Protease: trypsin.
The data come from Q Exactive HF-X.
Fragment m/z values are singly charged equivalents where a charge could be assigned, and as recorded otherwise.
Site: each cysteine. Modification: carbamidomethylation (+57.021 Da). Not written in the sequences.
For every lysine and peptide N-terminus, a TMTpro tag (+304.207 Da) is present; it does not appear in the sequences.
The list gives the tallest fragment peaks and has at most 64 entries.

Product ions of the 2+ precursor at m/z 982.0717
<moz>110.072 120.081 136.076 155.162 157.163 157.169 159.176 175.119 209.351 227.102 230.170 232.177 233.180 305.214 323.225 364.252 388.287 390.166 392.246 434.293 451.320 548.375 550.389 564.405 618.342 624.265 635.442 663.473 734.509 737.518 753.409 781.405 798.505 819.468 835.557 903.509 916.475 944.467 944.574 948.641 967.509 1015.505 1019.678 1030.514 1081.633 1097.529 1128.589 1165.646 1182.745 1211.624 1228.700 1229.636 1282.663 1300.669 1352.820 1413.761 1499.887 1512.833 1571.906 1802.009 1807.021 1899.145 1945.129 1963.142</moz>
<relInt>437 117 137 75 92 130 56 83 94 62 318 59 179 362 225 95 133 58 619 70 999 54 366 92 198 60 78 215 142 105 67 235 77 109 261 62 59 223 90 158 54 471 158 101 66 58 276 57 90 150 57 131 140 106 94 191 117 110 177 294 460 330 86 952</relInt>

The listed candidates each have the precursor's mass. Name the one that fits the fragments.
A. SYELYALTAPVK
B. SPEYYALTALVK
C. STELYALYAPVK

B = SPEYYALTALVK. Count the b and y ions that match: 6 for A, 19 for B and 6 for C.

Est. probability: 0.99
Explained peaks: 136.08 = immonium Y, 227.10 = internal-PE, 305.21 = cleaved tag, 364.25 = a1, 390.17 = internal-PEY, 392.25 = b1, 434.29 = y1-17, 451.32 = y1, 550.39 = y2, 618.34 = b3, 624.27 = internal-PEYYA, 663.47 = y3, 734.51 = y4, 753.41 = a4, 781.41 = b4, 835.56 = y5, 916.48 = a5, 944.47 = b5, 948.64 = y6, 1015.51 = b6, 1019.68 = y7, 1128.59 = b7, 1182.75 = y8, 1211.62 = b8-18, 1229.64 = b8, 1282.66 = b9-18, 1300.67 = b9, 1413.76 = b10, 1512.83 = b11, 1571.91 = y11, 1963.14 = parent